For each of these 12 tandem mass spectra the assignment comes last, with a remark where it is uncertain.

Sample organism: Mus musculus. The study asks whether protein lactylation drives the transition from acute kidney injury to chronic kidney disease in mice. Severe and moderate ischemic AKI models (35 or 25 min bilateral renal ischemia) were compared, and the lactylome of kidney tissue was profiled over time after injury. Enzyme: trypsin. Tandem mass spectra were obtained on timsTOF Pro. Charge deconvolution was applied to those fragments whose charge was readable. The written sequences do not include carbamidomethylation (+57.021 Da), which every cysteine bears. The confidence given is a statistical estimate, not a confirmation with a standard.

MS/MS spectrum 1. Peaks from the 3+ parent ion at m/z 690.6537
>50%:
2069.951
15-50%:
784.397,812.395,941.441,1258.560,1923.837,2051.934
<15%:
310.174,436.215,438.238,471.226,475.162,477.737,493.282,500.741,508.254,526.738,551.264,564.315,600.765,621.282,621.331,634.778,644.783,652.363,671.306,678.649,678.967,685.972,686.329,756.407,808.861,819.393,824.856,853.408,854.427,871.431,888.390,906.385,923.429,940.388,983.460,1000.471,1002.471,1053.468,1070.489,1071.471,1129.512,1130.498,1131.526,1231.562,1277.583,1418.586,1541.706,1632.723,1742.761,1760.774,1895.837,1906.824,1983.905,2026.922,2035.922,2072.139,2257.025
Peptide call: IIHEAGYSEEECK[+86.0368]QYK
Chance of being right: 0.90
Alternative assignments: n/a
Explained intensity: 76% | Backbone bonds with an ion: 12 of 15 | Stretches of unproven order: I1-E4
Peak identities: 310.17 (y2); 436.22 (b8^2); 438.24 (y3); 471.23 (y6^2); 475.16 (internal SEEE); 493.28 (b4); 500.74 (b9^2); 526.74 (y7-H2O^2); 564.32 (b5); 621.33 (b6); 634.78 (y9-H2O^2); 652.36 (y4); 756.41 (a7); 784.40 (b7); 812.40 (y5); 853.41 (b8-H2O); 871.43 (b8); 923.43 (y6-H2O); 941.44 (y6); 1000.47 (b9); 1053.47 (y7-NH3); 1070.49 (y7); 1129.51 (b10); 1258.56 (b11); 1418.59 (b12); 1632.72 (b13); 1742.76 (b14-H2O); 1760.77 (b14); 1895.84 (a15); 1906.82 (b15-NH3); 1923.84 (b15); 2069.95 (precursor)

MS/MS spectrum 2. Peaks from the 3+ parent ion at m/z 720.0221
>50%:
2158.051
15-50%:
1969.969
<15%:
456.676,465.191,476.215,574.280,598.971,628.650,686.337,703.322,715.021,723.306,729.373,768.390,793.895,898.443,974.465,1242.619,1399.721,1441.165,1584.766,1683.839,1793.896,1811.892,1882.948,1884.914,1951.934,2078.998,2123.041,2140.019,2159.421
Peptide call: TSSAQVEGGVHSLHSYEK[+86.0368]R
Chance of being right: 0.35
Alternative assignments: other (prob. 0.65)
Peak identities: 574.28 (b6); 686.34 (y18^3); 703.32 (b7); 768.39 (y5); 1242.62 (y9); 1584.77 (y13); 1683.84 (y14); 1793.90 (y15-H2O); 1811.89 (y15); 1882.95 (y16); 1951.93 (y17-H2O); 1969.97 (y17); 2158.05 (precursor)

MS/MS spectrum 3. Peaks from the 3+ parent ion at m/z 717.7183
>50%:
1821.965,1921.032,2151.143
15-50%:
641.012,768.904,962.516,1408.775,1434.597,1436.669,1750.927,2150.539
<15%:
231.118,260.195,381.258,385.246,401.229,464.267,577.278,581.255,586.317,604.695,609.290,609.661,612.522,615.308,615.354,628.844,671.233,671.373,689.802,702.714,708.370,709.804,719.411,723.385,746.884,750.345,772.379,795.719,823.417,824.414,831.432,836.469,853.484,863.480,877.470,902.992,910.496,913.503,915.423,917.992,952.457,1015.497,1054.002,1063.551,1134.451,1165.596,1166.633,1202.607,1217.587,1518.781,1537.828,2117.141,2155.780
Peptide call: MVVAK[+86.0368]EELDTLLNHPDIK
Chance of being right: 0.40
Alternative assignments: other (prob. 0.60)
Peak identities: 231.12 (b2); 260.20 (y2); 385.25 (internal VAK[+86.0368]); 401.23 (b4); 615.35 (b5); 723.39 (y6); 768.90 (y13^2); 831.43 (b14-H2O^2); 836.47 (y7); 902.99 (y15-NH3^2); 1202.61 (b10); 1518.78 (y13-H2O); 1750.93 (y14); 1821.97 (y15); 1921.03 (y16); 2151.14 (precursor)

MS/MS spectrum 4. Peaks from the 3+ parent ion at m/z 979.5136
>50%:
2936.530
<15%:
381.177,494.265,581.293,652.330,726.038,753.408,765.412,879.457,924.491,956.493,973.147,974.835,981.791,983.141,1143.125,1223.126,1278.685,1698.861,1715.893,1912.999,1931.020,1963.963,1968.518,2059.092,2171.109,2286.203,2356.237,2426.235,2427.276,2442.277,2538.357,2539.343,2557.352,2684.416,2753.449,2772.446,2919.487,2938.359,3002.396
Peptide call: QHLQIQSSQSHLNK[+86.0368]TIQNLASIQSF
Chance of being right: 0.40
Alternative assignments: other (prob. 0.60)
Peak identities: 381.18 (y3); 494.27 (y4); 581.29 (y5); 652.33 (y6); 765.41 (y7); 879.46 (y8); 1278.69 (b22^2); 1698.86 (b14-NH3); 1715.89 (b14); 1913.00 (b16-NH3); 2171.11 (y19-H2O); 2356.24 (b20); 2426.24 (b21-NH3); 2538.36 (b22-H2O); 2539.34 (b22-NH3); 2684.42 (b23); 2753.45 (b24-H2O); 2936.53 (precursor)

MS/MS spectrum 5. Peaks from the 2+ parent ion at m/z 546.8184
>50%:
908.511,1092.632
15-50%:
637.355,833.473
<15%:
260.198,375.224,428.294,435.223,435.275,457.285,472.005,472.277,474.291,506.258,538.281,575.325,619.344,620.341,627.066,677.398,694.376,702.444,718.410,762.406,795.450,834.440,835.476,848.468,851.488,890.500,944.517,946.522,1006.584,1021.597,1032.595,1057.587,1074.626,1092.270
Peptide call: ALGK[+86.0368]YVDLK
Chance of being right: 0.90
Alternative assignments: n/a
Explained intensity: 85% | Backbone bonds with an ion: 8 of 8 | Stretches of unproven order: none
Peak identities: 260.20 (y2); 375.22 (y3); 435.22 (internal GK[+86.0368]Y); 474.29 (y4); 619.34 (b5); 637.36 (y5); 718.41 (b6); 833.47 (y6-H2O); 851.49 (y6); 890.50 (y7-H2O); 908.51 (y7); 946.52 (b8); 1021.60 (y8); 1092.63 (precursor)

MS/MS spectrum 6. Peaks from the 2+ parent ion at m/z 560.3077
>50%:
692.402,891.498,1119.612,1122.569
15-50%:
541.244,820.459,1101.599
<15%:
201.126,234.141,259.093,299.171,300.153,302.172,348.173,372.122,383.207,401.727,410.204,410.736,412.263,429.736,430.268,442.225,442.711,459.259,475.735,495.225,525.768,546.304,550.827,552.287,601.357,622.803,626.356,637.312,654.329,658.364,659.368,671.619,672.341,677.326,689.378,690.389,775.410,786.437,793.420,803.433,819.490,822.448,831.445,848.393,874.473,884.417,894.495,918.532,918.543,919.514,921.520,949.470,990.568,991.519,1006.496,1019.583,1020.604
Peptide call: EVAQMLKSK[+86.0368]
Chance of being right: 0.65
Alternative assignments: EVAQMLK[+86.0368]SK (prob. 0.25)
Peak identities for the leading candidate: 201.13 (a2); 299.17 (internal VAQ); 300.15 (b3); 302.17 (y2-H2O); 401.73 (y6-H2O^2); 410.20 (b4-H2O); 410.74 (y6^2); 430.27 (y3-H2O); 541.24 (b5-H2O); 654.33 (b6-H2O); 672.34 (b6); 692.40 (y5); 803.43 (y6-NH3); 820.46 (y6); 874.47 (y7-NH3); 891.50 (y7); 990.57 (y8); 1119.61 (precursor)

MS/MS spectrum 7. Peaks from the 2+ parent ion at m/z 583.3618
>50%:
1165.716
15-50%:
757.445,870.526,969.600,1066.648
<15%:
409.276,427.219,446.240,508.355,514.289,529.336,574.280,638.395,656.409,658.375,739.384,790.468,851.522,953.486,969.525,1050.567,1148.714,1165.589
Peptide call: VPVIVEK[+86.0368]APK
Chance of being right: 0.90
Alternative assignments: n/a
Explained intensity: 87% | Backbone bonds with an ion: 7 of 9 | Stretches of unproven order: A8-K10
Peak identities: 409.28 (b4); 508.36 (b5); 514.29 (internal VEK[+86.0368]A); 529.34 (y4); 658.38 (y5); 757.45 (y6); 851.52 (b7); 870.53 (y7); 969.60 (y8); 1066.65 (y9); 1165.72 (precursor)

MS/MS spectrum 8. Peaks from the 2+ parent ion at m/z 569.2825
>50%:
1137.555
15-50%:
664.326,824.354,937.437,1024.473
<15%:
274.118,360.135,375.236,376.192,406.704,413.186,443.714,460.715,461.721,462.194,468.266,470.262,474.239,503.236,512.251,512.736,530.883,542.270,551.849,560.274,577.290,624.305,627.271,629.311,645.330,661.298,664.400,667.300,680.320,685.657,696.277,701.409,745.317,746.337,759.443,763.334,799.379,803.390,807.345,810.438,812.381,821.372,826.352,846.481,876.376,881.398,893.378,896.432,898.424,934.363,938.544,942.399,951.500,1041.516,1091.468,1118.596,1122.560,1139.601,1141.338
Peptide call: ISICSSDK[+72.0211]R
Chance of being right: 0.75
Alternative assignments: other (prob. 0.25)
Peak identities: 375.24 (y2); 460.72 (y7-NH3^2); 474.24 (b4); 512.74 (y8^2); 560.27 (precursor-H2O^2); 577.29 (y4); 664.33 (y5); 745.32 (b7-H2O); 763.33 (b7); 807.35 (y6-NH3); 824.35 (y6); 937.44 (y7); 1024.47 (y8); 1137.56 (precursor)

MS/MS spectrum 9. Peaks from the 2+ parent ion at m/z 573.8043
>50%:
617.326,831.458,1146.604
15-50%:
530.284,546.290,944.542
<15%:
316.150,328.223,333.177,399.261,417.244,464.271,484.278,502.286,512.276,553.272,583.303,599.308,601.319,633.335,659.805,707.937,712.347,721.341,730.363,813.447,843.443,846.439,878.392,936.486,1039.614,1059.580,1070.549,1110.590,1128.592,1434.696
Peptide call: SDLK[+86.0368]AELER
Chance of being right: 0.90
Alternative assignments: n/a
Explained intensity: 90% | Backbone bonds with an ion: 7 of 8 | Stretches of unproven order: E8-R9
Peak identities: 316.15 (b3); 328.22 (internal LK[+86.0368]); 399.26 (internal LK[+86.0368]A); 417.24 (y3); 502.29 (a4); 512.28 (b4-H2O); 530.28 (b4); 546.29 (y4); 583.30 (b5-H2O); 601.32 (b5); 617.33 (y5); 712.35 (b6-H2O); 730.36 (b6); 813.45 (y6-H2O); 831.46 (y6); 843.44 (b7); 944.54 (y7); 1059.58 (y8); 1146.60 (precursor)

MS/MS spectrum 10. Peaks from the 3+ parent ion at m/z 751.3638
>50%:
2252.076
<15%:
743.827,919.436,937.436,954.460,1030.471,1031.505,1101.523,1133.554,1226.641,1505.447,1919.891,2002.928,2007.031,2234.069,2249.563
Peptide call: HLQEAEQTK[+86.0368]ASGTEHWWK
Chance of being right: 0.40
Alternative assignments: other (prob. 0.60)
Peak identities: 919.44 (b8-H2O); 937.44 (b8); 1030.47 (y8); 1101.52 (y9); 1133.55 (b9-H2O); 1919.89 (b16); 2252.08 (precursor)

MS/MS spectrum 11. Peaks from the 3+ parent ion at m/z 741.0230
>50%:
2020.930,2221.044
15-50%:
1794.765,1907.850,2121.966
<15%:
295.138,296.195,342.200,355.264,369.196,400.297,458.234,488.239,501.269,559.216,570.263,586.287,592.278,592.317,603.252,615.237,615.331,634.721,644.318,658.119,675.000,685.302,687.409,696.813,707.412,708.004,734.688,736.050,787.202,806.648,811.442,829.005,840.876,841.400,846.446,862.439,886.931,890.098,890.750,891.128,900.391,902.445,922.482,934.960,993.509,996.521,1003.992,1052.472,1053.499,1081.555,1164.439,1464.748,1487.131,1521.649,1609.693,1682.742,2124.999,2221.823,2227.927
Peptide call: VTLLDASEYECEVEK[+86.0368]HGR
Chance of being right: 0.35
Alternative assignments: other (prob. 0.65)
Peak identities: 296.20 (b3-H2O); 342.20 (internal LLD); 369.20 (y3); 696.81 (y10^2); 811.44 (y6); 922.48 (y7-H2O); 1052.47 (y17-H2O^2); 1521.65 (y11); 1794.77 (y14); 1907.85 (y15); 2020.93 (y16); 2121.97 (y17); 2221.04 (precursor)

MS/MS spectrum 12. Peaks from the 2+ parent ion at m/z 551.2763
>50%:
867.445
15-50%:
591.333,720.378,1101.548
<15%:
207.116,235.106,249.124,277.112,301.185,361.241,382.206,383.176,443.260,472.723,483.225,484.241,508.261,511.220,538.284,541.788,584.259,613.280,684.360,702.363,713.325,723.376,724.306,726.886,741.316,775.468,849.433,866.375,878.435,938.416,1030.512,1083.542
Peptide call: AYFETEK[+86.0368]K
Chance of being right: 0.85
Alternative assignments: other (prob. 0.15)
Explained intensity: 88% | Backbone bonds with an ion: 5 of 7 | Stretches of unproven order: T5-E6, K7-K8
Peak identities: 207.12 (a2); 235.11 (b2); 361.24 (y2); 483.23 (a4); 511.22 (b4); 591.33 (y4); 702.36 (y5-H2O); 720.38 (y5); 741.32 (b6); 849.43 (y6-H2O); 867.45 (y6); 938.42 (b7-NH3); 1030.51 (y7); 1101.55 (precursor)